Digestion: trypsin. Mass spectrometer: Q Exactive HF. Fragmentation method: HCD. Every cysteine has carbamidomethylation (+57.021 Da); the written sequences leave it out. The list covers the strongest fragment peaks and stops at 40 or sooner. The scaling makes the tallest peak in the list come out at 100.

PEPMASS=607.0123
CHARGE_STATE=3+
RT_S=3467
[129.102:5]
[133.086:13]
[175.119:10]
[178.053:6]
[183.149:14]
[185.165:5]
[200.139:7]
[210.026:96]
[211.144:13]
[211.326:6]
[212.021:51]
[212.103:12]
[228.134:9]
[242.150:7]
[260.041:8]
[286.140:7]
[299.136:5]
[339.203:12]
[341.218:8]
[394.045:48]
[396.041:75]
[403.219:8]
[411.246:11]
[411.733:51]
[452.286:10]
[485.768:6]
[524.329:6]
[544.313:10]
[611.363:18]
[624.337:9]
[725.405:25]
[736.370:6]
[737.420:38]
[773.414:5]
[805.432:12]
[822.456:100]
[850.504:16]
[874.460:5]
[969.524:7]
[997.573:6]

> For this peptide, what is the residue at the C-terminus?
R, that is, arginine.

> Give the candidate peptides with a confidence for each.
1. LPIQLGDLFPNSLHVR (confidence 0.98)

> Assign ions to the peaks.
175.119 is y1; 183.149 is a2; 211.144 is b2; 212.103 is internal PN; 242.150 is internal IQ; 286.140 is internal LGD; 299.136 is internal PNS; 339.203 is internal PIQ; 403.219 is y7-NH3 2+; 411.246 is y3; 411.733 is y7 2+; 452.286 is b4; 524.329 is y4; 611.363 is y5; 624.337 is internal PIQLGD; 725.405 is y6; 737.420 is b7; 805.432 is y7-NH3; 822.456 is y7; 850.504 is b8; 969.524 is y8; 997.573 is b9

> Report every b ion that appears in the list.
b2, b4, b7, b8 and b9.

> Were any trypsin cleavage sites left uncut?
Count: 0.

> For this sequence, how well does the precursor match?
Calculation gives m/z 607.0123, hence an error of -0.1 ppm.